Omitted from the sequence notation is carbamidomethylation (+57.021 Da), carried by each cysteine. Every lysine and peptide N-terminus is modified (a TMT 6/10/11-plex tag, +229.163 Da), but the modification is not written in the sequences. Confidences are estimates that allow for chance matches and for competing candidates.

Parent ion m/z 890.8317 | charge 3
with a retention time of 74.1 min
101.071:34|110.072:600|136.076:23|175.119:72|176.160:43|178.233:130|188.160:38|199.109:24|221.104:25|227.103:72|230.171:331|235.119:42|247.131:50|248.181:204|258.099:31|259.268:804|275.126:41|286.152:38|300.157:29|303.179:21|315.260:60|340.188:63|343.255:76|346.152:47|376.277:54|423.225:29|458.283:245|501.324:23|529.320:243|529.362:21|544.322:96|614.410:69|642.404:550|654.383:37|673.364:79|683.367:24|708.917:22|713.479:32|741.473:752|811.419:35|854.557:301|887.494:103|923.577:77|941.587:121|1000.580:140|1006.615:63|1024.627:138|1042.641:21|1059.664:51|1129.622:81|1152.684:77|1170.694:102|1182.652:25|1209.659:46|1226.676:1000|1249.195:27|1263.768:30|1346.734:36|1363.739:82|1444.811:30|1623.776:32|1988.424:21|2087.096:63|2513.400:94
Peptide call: IDAIVISTQHHPEITLEQIQR 99%
Modified residues: only the fixed ones
Cleavages seen: 18 of 20
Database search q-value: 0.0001
From protein: S-adenosylmethionine synthase (metK, P54419)
Species: Bacillus subtilis
Neutral mass: 2669.473 Da
Peak identities: immonium Q = 101.071, immonium H = 110.072, y1+ = 175.119, internal-PE-CO = 199.109, internal-PE = 227.103, intact tag = 230.171, internal-HP = 235.119, internal-HH-CO = 247.131, internal-HH = 275.126, y2-NH3+ = 286.152, internal-DAI = 300.157, y2+ = 303.179, a1+ = 315.260, internal-PEI = 340.188, b1+ = 343.255, b2+ = 458.283, a3+ = 501.324, b3+ = 529.320, y4+ = 544.322, a4+ = 614.410, b4+ = 642.404, b10++ = 654.383, y5+ = 673.364, internal-PEITLE = 683.367, a5+ = 713.479, b5+ = 741.473, b6+ = 854.557, y7+ = 887.494, b7-H2O+ = 923.577, b7+ = 941.587, y8+ = 1000.580, b8-H2O+ = 1024.627, b8+ = 1042.641, y9+ = 1129.622, b9-H2O+ = 1152.684, b9+ = 1170.694, y10-NH3+ = 1209.659, y10+ = 1226.676, y11+ = 1363.739, b11+ = 1444.811

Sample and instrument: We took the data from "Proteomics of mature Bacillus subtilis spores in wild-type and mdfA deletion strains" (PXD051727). Derived from Bacillus subtilis PY79. Sample conditions: strain: PY79; material: mature spores; extract: high pH reversed-phase peptide fraction; fraction: 6. Proteins were subjected to digestion with trypsin. The peptides were measured on Orbitrap Fusion.